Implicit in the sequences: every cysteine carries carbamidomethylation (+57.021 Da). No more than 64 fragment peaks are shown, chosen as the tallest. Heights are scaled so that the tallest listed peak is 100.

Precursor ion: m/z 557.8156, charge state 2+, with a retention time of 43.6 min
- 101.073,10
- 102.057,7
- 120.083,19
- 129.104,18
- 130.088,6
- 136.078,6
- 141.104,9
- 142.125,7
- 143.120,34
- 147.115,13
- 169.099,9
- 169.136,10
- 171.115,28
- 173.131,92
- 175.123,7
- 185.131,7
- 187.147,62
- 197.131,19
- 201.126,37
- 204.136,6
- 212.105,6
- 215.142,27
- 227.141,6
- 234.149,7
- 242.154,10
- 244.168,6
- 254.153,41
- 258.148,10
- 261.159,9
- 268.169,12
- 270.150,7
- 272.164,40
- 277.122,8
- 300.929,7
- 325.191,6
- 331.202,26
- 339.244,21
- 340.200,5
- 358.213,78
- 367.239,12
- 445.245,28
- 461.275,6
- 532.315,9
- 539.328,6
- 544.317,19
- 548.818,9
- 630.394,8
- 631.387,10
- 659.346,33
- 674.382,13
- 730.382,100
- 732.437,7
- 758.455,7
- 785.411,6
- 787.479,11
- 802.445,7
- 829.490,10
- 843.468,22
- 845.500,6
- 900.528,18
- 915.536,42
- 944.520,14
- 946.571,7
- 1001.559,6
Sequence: GLTIADVSPGGK
Chance of being right: 99%
Modified residues: none
Calculated mass: 1113.6030 Da
Precursor error: +12.2 ppm
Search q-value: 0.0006
Observed mass: 1113.617 Da
Identified fragments: 129.104 -> y1-H2O | 130.088 -> y1-NH3 | 143.120 -> a2 | 147.115 -> y1 | 171.115 -> b2 | 185.131 -> IA internal | 187.147 -> LT-CO internal | 197.131 -> LT-H2O internal | 204.136 -> y2 | 212.105 -> PGG internal | 215.142 -> LT internal | 244.168 -> a3 | 254.153 -> b3-H2O | 261.159 -> y3 | 272.164 -> b3 | 340.200 -> y4-H2O | 358.213 -> y4 | 367.239 -> b4-H2O | 445.245 -> y5 | 544.317 -> y6 | 659.346 -> y7 | 730.382 -> y8 | 843.468 -> y9 | 944.520 -> y10

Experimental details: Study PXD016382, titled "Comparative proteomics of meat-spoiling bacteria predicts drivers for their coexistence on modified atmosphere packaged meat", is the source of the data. Recorded for this sample: material: bacterial cells; medium: meat simulation medium; time: exponential growth phase. Enzyme: trypsin. Acquired on Q Exactive HF-X with HCD.